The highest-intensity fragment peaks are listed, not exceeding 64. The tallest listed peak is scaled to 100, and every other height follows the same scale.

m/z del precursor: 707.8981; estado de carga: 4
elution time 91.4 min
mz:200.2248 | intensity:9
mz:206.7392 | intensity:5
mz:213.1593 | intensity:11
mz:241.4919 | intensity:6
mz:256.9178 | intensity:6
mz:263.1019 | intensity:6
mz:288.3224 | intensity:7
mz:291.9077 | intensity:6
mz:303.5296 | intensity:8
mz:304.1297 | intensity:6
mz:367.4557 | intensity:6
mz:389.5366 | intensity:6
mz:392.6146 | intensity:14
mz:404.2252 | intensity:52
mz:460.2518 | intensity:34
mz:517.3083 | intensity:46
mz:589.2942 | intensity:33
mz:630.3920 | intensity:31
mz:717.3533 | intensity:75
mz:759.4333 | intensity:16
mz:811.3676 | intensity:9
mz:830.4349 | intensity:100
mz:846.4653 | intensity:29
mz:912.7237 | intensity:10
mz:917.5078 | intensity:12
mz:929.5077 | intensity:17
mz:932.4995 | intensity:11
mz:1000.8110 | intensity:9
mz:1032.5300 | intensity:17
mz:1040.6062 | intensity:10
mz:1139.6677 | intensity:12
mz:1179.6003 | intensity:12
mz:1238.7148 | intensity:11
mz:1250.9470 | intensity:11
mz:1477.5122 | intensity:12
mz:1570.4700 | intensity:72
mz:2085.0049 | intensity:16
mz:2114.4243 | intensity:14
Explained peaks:
404.2252 y3
517.3083 y4
630.3920 y5
759.4333 y6
846.4653 y7
917.5078 y8
1032.5300 y9
1179.6003 y10
213.1593 b2
Sequence: VLPSITTEVLKAVVAQFDASELITQR
Certainty: 90%
Molecular formula: C127H214N32O40
Monoisotopic mass: 2827.5695 Da
From protein: Prohibitin (A0A5K4FC32)
Protein positions: 118-143
Neutral mass: 2827.563 Da

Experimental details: The biological source of the sample is Schistosoma mansoni. Recorded for this sample: material: esophageal fragment; time: adult, 45 days after mouse infection. The peptides come from proteins digested with trypsin.